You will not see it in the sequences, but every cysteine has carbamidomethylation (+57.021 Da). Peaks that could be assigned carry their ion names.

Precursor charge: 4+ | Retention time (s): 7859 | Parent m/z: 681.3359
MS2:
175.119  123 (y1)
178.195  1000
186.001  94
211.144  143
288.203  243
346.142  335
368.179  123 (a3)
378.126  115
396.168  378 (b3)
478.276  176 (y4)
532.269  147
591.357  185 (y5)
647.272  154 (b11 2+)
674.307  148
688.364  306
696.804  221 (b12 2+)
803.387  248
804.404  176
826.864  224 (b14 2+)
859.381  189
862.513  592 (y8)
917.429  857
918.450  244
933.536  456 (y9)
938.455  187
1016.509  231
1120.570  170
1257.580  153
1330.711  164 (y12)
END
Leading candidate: (-17.03)-QFHFTGWPDHGVPYHATGLLGFVR
Estimated confidence: 90%
Precursor mass error: -3.5 ppm; Intensity explained: 36%; Bond coverage: 9 of 23; Protein match: Receptor-type tyrosine-protein phosphatase mu (PTPRM, P28827); Protein's organism: Homo sapiens; Neutral mass: 2721.314 Da; Order not fixed by the main ion series: Q1-H3, F4-G11, P13-Y14, T17-L19, G21-V23

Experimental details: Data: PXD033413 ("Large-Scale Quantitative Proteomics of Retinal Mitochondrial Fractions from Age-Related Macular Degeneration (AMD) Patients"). The sample analysed here came from Homo sapiens. Sample details: material: retinal pigment epithelium, organelle-enriched fraction; clinical group: early AMD (Minnesota Grading System stage 2). Digest: trypsin. The instrument used was Orbitrap Fusion Lumos.